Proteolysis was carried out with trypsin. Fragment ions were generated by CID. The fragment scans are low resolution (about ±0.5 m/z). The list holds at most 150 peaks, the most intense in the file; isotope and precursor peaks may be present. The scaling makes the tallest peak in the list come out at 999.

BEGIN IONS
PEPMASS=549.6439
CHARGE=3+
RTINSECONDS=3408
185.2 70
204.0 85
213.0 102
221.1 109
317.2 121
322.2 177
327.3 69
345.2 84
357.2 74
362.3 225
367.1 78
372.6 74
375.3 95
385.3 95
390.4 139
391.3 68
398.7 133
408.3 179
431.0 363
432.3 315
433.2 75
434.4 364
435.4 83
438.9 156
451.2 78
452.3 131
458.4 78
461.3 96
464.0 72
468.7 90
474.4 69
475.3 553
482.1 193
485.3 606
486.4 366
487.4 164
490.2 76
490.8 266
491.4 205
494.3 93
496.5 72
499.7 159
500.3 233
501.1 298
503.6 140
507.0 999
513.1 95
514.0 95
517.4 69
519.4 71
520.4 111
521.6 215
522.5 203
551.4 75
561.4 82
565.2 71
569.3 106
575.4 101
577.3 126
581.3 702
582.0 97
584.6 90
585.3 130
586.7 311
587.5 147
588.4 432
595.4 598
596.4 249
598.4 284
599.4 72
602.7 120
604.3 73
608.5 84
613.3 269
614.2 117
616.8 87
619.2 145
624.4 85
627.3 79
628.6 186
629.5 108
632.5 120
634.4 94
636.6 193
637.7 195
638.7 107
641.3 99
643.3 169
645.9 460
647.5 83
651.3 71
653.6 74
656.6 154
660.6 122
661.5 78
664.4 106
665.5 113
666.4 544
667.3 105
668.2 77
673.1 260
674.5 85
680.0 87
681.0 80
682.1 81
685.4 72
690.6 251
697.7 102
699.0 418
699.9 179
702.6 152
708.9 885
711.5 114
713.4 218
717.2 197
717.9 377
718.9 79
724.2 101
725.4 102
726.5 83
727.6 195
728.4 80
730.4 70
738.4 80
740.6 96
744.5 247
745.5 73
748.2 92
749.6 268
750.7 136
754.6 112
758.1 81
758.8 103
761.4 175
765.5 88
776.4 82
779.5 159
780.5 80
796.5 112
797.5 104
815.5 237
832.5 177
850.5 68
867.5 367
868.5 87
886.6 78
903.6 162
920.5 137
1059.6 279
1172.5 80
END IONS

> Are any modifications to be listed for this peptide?
Yes, list formylation on K10.

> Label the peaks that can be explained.
a2 at 185.2 | b2 at 213.0 | y3 at 362.3 | b9^2+ or b5-17 at 452.3 | y4-17 at 458.4 | y4 at 475.3 | b11^2+ at 586.7 | y5 at 588.4 | b6 at 598.4 | b6 iso1 at 599.4 | y13^2+ at 717.9 | y6 at 744.5 | y6 iso1 at 745.5 | b7 at 761.4 | y7 at 815.5 | b8 at 832.5 | y8 at 886.6 | b9 at 903.6 | b10 at 1059.6 | b11 at 1172.5

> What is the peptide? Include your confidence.
VLAGQEYAAK[Formyl]IINTK - very likely

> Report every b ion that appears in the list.
b2, b6, b7, b8, b9, b10 and b11.

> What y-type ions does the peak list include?
y3, y4, y5, y6, y7, y8 and y13.

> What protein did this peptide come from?
Calcium/calmodulin-dependent protein kinase type II subunit alpha (Camk2a, P11798, Mus musculus), residues 33 to 47; number of other genes with the same peptide: 1.